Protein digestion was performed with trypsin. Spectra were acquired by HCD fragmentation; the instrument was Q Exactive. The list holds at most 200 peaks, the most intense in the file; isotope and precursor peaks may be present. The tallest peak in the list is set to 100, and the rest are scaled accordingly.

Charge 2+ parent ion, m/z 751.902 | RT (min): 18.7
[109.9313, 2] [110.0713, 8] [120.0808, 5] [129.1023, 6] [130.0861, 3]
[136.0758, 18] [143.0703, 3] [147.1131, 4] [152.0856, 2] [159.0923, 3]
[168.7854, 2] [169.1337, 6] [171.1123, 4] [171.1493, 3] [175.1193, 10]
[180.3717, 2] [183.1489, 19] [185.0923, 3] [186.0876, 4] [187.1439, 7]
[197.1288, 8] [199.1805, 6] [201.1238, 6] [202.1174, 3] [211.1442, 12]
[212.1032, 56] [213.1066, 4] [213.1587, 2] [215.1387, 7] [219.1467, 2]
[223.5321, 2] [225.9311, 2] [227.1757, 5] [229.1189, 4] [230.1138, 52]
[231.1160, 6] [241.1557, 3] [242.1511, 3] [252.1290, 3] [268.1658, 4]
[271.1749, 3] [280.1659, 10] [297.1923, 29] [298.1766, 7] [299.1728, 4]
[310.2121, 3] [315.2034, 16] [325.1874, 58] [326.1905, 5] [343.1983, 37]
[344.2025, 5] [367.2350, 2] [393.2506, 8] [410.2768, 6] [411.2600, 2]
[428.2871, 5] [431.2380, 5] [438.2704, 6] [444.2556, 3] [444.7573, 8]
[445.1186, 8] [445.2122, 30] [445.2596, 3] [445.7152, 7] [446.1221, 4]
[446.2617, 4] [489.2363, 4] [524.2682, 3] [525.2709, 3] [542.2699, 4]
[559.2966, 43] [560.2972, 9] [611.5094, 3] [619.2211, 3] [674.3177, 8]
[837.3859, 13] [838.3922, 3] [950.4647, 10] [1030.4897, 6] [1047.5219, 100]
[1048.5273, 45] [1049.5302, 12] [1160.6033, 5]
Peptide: GATLIPLYDQGQAR
Certainty: near certain, 99%
Could also be: n/a
Mods: none | Molecular formula: C66H107N19O21 | Theoretical neutral mass: 1501.7889 Da | Share of listed intensity explained: 72% | Backbone bonds with an ion: 9 of 13 | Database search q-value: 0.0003 | Precursor neutral mass: 1501.789 Da | Residues the ladder does not order: G1-T3, G11-A13
Peaks accounted for:
- 136.0758: imm. Y
- 175.1193: y1
- 183.1489: IP-CO internal
- 186.0876: QG internal
- 187.1439: TL-CO internal
- 197.1288: TL-H2O internal
- 199.1805: LI-CO internal
- 202.1174: a3
- 211.1442: IP internal
- 212.1032: b3-H2O
- 213.1066: b3-H2O 13C
- 215.1387: TL internal
- 227.1757: LI internal
- 230.1138: b3
- 231.1160: b3 13C
- 315.2034: a4
- 325.1874: b4-H2O
- 326.1905: b4-H2O 13C
- 343.1983: b4
- 344.2025: b4 13C
- 431.2380: y4
- 438.2704: b5-H2O
- 489.2363: PLYD internal
- 524.2682: y9 2+
- 542.2699: y5-NH3
- 559.2966: y5
- 560.2972: y5 13C
- 674.3177: y6
- 837.3859: y7
- 838.3922: y7 13C
- 950.4647: y8
- 1030.4897: y9-NH3
- 1047.5219: y9
- 1048.5273: y9 13C
- 1049.5302: y9 13C2
- 1160.6033: y10